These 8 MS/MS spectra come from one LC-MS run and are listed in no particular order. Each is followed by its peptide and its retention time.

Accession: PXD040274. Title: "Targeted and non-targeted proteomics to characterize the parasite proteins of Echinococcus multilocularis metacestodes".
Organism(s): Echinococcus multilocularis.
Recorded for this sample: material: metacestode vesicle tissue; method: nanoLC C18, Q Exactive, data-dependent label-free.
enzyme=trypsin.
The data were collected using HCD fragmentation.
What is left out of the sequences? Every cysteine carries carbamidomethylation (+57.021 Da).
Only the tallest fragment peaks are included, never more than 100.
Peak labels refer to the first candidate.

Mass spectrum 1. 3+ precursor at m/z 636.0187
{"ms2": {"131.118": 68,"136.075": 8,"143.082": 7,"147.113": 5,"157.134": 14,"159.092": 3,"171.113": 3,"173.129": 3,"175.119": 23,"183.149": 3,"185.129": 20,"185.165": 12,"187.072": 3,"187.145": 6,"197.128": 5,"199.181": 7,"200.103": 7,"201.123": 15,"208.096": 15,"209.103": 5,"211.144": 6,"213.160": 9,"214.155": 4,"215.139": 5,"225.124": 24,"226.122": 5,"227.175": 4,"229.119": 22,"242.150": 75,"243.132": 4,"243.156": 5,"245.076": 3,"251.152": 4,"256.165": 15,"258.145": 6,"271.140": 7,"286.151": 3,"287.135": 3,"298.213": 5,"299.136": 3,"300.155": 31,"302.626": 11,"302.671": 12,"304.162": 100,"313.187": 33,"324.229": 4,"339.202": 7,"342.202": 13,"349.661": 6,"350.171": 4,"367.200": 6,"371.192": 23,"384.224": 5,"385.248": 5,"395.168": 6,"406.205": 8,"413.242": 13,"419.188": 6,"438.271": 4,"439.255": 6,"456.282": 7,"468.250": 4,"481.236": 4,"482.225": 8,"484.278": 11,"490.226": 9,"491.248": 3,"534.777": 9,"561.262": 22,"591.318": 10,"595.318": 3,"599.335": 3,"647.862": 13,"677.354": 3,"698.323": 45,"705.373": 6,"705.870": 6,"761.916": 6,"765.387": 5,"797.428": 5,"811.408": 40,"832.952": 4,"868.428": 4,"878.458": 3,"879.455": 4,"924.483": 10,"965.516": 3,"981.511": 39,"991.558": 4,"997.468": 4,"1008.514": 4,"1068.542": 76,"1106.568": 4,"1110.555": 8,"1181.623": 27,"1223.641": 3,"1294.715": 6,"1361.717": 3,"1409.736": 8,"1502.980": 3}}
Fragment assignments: 175.119: y1 +R, 304.162: y2 +E, 419.188: y3 +D, 490.226: y4 +A, 561.262: y5 +A, 698.323: y6 +H, 349.661: y6++, 811.408: y7 +L, 406.205: y7++, 924.483: y8 +I, 981.511: y9 +G, 1068.542: y10 +S, 534.777: y10++, 1181.623: y11 +L, 591.318: y11++, 1294.715: y12 +L, 647.862: y12++, 1409.736: y13 +D, 705.373: y13++, 761.916: y14++ +L, 797.428: y15++ +A, 832.952: y16++ +A, 242.150: b2 +LQ, 313.187: b3 +A, 384.224: b4 +A, 286.151: y2-H2O, 287.135: y2-NH3, 225.124: b2-NH3, 367.200: b4-NH3, 214.155: a2, 143.082: internal AA, 157.134: internal AL-CO, 171.113: internal GI, 173.129: internal LS-CO, 185.129: internal AL, 187.072: internal AD, 199.181: internal LL-CO, 200.103: internal QA, 201.123: internal LS, 209.103: internal HA, 227.175: internal LL, 229.119: internal LD, 245.076: internal DE, 251.152: internal LH, 256.165: internal AAL, 258.145: internal LSG, 271.140: internal QAA, 300.155: internal ALD, 342.202: internal LDL, 371.192: internal AALD, 395.168: internal HAAD, 413.242: internal ALDL, 705.870: y13++ isotope
Matches: {"LQAALDLLSGILHAADER": "99%"}
RT (min): 49.7

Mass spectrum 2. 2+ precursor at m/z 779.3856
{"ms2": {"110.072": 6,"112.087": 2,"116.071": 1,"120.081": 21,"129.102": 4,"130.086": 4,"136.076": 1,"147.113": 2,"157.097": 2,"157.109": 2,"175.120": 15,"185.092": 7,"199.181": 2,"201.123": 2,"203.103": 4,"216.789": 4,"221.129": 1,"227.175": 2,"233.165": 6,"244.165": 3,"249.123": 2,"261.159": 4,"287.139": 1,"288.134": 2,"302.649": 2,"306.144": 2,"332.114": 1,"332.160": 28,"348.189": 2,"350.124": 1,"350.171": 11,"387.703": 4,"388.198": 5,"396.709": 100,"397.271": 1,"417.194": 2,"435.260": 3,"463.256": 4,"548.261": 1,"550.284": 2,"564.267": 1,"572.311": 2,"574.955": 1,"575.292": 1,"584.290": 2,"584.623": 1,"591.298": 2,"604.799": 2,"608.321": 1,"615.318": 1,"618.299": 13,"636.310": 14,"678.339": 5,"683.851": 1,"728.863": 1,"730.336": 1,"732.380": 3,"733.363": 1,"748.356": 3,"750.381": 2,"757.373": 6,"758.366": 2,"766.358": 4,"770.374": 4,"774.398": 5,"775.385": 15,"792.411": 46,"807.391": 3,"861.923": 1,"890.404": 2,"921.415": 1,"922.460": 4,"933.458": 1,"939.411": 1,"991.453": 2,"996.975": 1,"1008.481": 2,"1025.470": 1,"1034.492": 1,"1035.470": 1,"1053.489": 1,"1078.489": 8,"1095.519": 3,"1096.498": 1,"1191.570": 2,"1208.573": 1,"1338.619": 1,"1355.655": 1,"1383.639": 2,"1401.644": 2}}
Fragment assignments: 175.120: y1 +R, 608.321: y4 +NYR, 792.411: y6 +PS, 396.709: y6++, 1008.481: y8 +TD, 1095.519: y9 +S, 548.261: y9++, 604.799: y10++ +I, 1355.655: y11 +F, 678.339: y11++, 728.863: y12++ +T, 203.103: b2 +TT, 350.171: b3 +F, 463.256: b4 +I, 550.284: b5 +S, 766.358: b7 +TD, 1383.639: b12, 157.109: y1-H2O, 591.298: y4-NH3, 774.398: y6-H2O, 775.385: y6-NH3, 387.703: y6-H2O++, 388.198: y6-NH3++, 890.404: y7-NH3, 991.453: y8-NH3, 1078.489: y9-NH3, 1191.570: y10-NH3, 185.092: b2-H2O, 332.160: b3-H2O, 748.356: b7-H2O, 435.260: a4, 770.374: prec-H2O++, 201.123: internal IS, 221.129: internal TF-CO, 233.165: internal FI-CO, 249.123: internal TF, 261.159: internal FI, 348.189: internal FIS, 618.299: internal PSNYR, 112.087: Imm-R-NH3, 120.081: Imm-F, 136.076: Imm-Y
Matches: {"TTFISTDPSNYRR": "99%"}
RT (min): 24.9

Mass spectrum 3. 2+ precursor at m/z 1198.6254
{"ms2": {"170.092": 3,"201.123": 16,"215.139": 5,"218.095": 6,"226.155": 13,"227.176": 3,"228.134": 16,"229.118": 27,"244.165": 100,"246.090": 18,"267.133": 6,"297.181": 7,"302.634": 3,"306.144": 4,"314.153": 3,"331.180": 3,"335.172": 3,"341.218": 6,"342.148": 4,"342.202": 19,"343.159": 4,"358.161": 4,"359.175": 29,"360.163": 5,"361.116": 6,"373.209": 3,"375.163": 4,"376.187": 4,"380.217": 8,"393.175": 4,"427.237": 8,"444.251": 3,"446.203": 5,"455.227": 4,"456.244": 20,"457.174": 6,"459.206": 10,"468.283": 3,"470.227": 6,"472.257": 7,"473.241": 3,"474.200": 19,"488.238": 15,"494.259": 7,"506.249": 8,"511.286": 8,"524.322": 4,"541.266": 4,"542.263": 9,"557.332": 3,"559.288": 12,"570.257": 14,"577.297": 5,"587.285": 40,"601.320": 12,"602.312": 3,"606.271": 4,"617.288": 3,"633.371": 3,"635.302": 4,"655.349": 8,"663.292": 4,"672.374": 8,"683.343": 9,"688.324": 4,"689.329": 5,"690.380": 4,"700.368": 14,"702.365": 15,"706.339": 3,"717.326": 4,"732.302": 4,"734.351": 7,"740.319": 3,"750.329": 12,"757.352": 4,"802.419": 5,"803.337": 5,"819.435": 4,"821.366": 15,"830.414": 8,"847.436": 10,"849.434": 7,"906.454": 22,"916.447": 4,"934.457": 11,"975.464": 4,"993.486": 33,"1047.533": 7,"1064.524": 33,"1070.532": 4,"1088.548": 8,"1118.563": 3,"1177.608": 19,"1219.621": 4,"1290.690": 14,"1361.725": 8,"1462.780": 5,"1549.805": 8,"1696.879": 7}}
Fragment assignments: 244.165: y2 +PK, 488.238: y4 +ED, 601.320: y5 +L, 702.365: y6 +T, 849.434: y7 +F, 906.454: y8 +G, 993.486: y9 +S, 1064.524: y10 +A, 1177.608: y11 +L, 1290.690: y12 +L, 1361.725: y13 +A, 1462.780: y14 +T, 1549.805: y15 +S, 1696.879: y16 +F, 229.118: b2 +DL, 342.202: b3 +I, 456.244: b4 +N, 587.285: b5 +M, 700.368: b6 +L, 847.436: b7 +F, 226.155: y2-H2O, 470.227: y4-H2O, 570.257: b5-NH3, 683.343: b6-NH3, 830.414: b7-NH3, 1088.548: b10-H2O, 201.123: a2, 559.288: a5, 672.374: a6, 215.139: internal TL, 218.095: internal NM-CO, 227.176: internal LI, 228.134: internal IN, 246.090: internal NM, 306.144: internal GFT, 341.218: internal LIN, 358.161: internal LED, 359.175: internal INM, 373.209: internal STAL, 393.175: internal SGFT, 459.206: internal TLED, 472.257: internal LINM
Matches: {"DLINMLFSTALLASGFTLEDPK": "99%"}
RT (min): 53.1

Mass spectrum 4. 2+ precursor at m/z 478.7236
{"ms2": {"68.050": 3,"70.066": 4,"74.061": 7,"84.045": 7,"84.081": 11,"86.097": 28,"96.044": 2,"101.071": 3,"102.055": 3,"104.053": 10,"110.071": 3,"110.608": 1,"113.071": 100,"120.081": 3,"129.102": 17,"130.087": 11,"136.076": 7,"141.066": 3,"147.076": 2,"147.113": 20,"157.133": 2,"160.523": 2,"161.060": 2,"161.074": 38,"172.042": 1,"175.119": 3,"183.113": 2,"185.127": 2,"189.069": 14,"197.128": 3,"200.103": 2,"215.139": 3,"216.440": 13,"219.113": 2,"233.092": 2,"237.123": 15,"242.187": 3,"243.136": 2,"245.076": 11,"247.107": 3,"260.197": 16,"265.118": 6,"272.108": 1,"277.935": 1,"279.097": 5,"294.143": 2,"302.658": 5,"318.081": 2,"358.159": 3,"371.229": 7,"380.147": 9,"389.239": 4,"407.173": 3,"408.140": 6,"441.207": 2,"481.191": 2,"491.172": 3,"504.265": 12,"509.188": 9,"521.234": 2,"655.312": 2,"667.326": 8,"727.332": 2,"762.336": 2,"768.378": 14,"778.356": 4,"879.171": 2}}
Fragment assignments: 147.113: y1 +K, 260.197: y2 +I, 389.239: y3 +E, 504.265: y4 +D, 667.326: y5 +Y, 768.378: y6 +T, 189.069: b2 +GM, 129.102: y1-H2O, 130.087: y1-NH3, 242.187: y2-H2O, 371.229: y3-H2O, 441.207: y7-H2O++, 272.108: b3-H2O, 161.074: a2, 358.159: internal DEI, 380.147: internal TYD, 408.140: internal YDE, 509.188: internal TYDE, 74.061: Imm-T, 84.045: Imm-E-H2O, 84.081: Imm-K-NH3, 86.097: Imm-L/I, 102.055: Imm-E, 104.053: Imm-M, 136.076: Imm-Y
Matches: {"GMTYDEIK": "99%"}
RT (min): 21.5

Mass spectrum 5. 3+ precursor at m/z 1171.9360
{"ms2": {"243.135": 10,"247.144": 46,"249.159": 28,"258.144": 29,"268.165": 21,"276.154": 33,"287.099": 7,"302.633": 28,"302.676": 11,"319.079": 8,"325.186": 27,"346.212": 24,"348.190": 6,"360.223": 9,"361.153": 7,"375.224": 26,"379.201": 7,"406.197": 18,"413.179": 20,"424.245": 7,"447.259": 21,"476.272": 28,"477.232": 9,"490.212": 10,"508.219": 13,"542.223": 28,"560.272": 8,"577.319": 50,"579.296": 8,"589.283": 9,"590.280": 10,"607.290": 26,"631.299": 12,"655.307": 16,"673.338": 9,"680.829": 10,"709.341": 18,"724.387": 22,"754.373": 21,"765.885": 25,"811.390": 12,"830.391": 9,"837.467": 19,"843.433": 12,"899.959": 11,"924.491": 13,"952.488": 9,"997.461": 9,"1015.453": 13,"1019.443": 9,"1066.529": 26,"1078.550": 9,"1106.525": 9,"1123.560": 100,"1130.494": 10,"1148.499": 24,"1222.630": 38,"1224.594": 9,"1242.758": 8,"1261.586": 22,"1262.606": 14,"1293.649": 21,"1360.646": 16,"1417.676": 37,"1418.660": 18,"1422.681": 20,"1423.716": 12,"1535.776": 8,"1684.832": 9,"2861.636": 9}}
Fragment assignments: 276.154: y2 +EK, 375.224: y3 +V, 476.272: y4 +T, 577.319: y5 +T, 724.387: y6 +F, 837.467: y7 +L, 952.488: y8 +D, 1066.529: y9 +N, 1123.560: y10 +G, 1222.630: y11 +V, 1293.649: y12 +A, 1535.776: y14 +LE, 247.144: b2 +VF, 346.212: b3 +V, 447.259: b4 +T, 607.290: b5 +C, 1148.499: b9, 1261.586: b10 +I, 1360.646: b11 +V, 1417.676: b12 +G, 258.144: y2-H2O, 1106.525: y10-NH3, 589.283: b5-H2O, 1130.494: b9-H2O, 1684.832: b15-H2O, 579.296: a5, 243.135: internal EI, 287.099: internal GND, 348.190: internal FVT, 361.153: internal VTC, 406.197: internal YLE, 413.179: internal PWE, 477.232: internal YLEA, 508.219: internal FVTC, 542.223: internal PWEE, 655.307: internal PWEEI, 754.373: internal PWEEIV
Matches: {"VFVTCPWEEIVGIATLYLEAVGNDLFTTVEK": "99%"}
RT (min): 53.7

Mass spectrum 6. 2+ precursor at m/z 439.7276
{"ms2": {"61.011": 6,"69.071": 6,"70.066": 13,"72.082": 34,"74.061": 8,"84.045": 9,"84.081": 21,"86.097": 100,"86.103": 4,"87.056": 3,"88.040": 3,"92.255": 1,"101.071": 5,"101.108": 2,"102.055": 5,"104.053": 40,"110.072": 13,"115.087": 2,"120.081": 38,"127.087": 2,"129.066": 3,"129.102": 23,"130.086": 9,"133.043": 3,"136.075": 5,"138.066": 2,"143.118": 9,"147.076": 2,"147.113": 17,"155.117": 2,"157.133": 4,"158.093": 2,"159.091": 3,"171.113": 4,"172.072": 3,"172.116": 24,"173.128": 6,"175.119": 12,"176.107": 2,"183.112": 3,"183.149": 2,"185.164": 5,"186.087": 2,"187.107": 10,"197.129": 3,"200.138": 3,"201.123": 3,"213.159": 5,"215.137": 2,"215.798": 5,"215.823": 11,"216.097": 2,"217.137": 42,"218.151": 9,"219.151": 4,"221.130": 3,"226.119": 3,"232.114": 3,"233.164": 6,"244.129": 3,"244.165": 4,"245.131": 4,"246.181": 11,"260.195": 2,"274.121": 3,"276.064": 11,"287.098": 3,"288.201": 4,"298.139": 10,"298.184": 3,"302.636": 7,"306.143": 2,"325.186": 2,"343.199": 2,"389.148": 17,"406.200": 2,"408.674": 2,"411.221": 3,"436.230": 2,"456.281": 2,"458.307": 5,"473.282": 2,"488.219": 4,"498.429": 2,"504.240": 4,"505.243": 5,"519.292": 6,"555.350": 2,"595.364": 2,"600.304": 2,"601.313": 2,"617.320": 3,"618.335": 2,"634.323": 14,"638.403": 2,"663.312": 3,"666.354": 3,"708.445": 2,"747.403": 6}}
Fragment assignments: 147.113: y1 +K, 246.181: y2 +V, 519.292: y4 +CI, 634.323: y5 +D, 747.403: y6 +I, 245.131: b2 +MI, 129.102: y1-H2O, 130.086: y1-NH3, 217.137: a2, 389.148: internal IDC, 488.219: internal DCIV, 72.082: Imm-V, 84.081: Imm-K-NH3, 86.097: Imm-L/I, 88.040: Imm-D, 101.108: Imm-K, 104.053: Imm-M, 133.043: Imm-C(cam)
Matches: {"MIDCIVK": "99%"}
Likely also present: DKVIVAAINGDAK/3 at m/z 438.59, with 218.151: y2, 244.129: b2, 343.199: b3, 456.281: b4, 504.240: y5, 555.350: b5, 617.320: y6
RT (min): 22.8

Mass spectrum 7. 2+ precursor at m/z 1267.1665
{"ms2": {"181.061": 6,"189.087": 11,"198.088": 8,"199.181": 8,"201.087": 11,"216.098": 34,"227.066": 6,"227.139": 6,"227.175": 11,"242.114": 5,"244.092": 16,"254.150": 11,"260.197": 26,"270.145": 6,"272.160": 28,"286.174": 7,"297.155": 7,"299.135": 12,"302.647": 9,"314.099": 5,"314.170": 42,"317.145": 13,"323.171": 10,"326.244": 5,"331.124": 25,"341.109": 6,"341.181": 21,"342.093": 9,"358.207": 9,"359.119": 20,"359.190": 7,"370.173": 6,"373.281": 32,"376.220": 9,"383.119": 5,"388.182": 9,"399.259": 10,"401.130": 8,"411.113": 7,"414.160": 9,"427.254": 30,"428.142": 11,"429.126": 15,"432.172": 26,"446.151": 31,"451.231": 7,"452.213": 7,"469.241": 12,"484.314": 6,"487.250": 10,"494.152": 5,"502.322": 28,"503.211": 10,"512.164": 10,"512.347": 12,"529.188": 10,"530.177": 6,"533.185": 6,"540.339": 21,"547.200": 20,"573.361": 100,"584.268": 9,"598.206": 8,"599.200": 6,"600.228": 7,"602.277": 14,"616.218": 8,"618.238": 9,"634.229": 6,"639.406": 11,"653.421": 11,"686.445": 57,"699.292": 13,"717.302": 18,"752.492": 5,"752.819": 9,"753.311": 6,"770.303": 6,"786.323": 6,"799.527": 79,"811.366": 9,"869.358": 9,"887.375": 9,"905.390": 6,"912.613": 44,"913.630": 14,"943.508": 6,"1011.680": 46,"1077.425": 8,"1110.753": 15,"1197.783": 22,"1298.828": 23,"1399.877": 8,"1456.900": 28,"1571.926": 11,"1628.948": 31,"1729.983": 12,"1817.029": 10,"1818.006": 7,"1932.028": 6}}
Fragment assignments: 260.197: y2 +LK, 373.281: y3 +L, 502.322: y4 +E, 573.361: y5 +A, 686.445: y6 +I, 799.527: y7 +L, 912.613: y8 +I, 1011.680: y9 +V, 1110.753: y10 +V, 1197.783: y11 +S, 1298.828: y12 +T, 1399.877: y13 +T, 1456.900: y14 +G, 1571.926: y15 +D, 1628.948: y16 +G, 1729.983: y17 +T, 1817.029: y18 +S, 272.160: b3 +VAT, 359.190: b4 +S, 487.250: b5 +Q, 602.277: b6 +D, 717.302: b7 +D, 905.390: b9 +ST, 1077.425: b11 +GD, 484.314: y4-H2O, 254.150: b3-H2O, 341.181: b4-H2O, 469.241: b5-H2O, 584.268: b6-H2O, 699.292: b7-H2O, 786.323: b8-H2O, 887.375: b9-H2O, 189.087: internal TS, 198.088: internal SQ-H2O, 199.181: internal IL-CO, 201.087: internal AE, 216.098: internal SQ, 227.175: internal IL, 244.092: internal QD, 286.174: internal SVV, 299.135: internal TSQ-H2O, 314.170: internal IAE, 317.145: internal TSQ, 326.244: internal VIL, 331.124: internal SQD, 359.119: internal QDD, 388.182: internal ATSQ, 399.259: internal SVVI, 427.254: internal LIAE, 432.172: internal TSQD, 446.151: internal SQDD
Matches: {"VATSQDDSTGDGTTSVVILIAELLK": "99%"}
RT (min): 52.4

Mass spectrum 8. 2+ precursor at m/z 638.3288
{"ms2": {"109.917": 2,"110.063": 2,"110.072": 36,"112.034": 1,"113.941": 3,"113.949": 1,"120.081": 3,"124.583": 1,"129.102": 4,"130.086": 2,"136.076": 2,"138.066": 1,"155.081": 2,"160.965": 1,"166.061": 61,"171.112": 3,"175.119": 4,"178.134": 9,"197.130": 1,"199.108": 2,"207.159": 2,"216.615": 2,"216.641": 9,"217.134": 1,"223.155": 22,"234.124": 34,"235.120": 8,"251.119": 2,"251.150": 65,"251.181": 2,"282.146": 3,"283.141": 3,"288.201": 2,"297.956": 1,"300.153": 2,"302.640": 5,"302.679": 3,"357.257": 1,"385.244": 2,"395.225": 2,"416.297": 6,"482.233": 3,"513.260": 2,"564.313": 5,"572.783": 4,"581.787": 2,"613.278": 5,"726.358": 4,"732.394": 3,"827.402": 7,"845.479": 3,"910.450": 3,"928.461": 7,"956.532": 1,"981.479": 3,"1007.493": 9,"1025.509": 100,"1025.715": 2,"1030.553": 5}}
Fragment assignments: 175.119: y1 +R, 482.233: y4 +SGY, 613.278: y5 +M, 726.358: y6 +I, 827.402: y7 +T, 928.461: y8 +T, 1025.509: y9 +P, 513.260: y9++, 581.787: y10++ +H, 251.150: b2 +IH, 910.450: y8-H2O, 1007.493: y9-H2O, 572.783: y10-H2O++, 223.155: a2, 171.112: internal PT-CO, 199.108: internal PT, 235.120: internal HP, 282.146: internal PTT-H2O, 300.153: internal PTT, 110.072: Imm-H, 136.076: Imm-Y
Matches: {"IHPTTIMSGYR": "99%"}
RT (min): 23.1